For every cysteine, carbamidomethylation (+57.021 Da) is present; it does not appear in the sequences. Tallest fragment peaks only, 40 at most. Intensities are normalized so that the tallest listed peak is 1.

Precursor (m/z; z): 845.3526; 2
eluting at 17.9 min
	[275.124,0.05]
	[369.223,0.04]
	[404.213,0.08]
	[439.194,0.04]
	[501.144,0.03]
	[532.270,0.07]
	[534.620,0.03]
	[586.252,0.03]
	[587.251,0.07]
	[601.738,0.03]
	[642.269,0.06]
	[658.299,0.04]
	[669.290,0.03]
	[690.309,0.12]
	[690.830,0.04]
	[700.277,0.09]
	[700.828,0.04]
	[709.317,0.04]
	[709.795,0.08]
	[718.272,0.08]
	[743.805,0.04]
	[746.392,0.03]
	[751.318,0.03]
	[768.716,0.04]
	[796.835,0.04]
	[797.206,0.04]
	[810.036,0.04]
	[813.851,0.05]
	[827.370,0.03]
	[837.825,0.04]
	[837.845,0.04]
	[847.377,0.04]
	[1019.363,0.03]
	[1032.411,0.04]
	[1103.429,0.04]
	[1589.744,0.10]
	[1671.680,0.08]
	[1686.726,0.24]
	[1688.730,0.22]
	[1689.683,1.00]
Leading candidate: SWGQQAQEY(ph)QEQK
Confidence: good
Alternatives: none found
PTMs: phosphorylation on Y9 | Monoisotopic mass: 1688.6832 Da | Mass error: +4.4 ppm | Backbone bonds with an ion: 4 of 12 | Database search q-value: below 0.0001 | Source protein: F-actin-uncapping protein LRRC16A (CARMIL1, Q5VZK9) | Location: 1331-1343 | Taxon: Homo sapiens | Neutral mass: 1688.691 Da
Annotated peaks:
404.213,y3
532.270,y4
587.251,b5
658.299,b6
700.277,y11-NH3++
1032.411,y7
1103.429,y8
1689.683,precursor

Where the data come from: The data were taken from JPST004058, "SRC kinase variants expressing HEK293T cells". Sample species: Homo sapiens. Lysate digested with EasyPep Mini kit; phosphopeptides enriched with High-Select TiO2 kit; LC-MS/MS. Digestion: trypsin.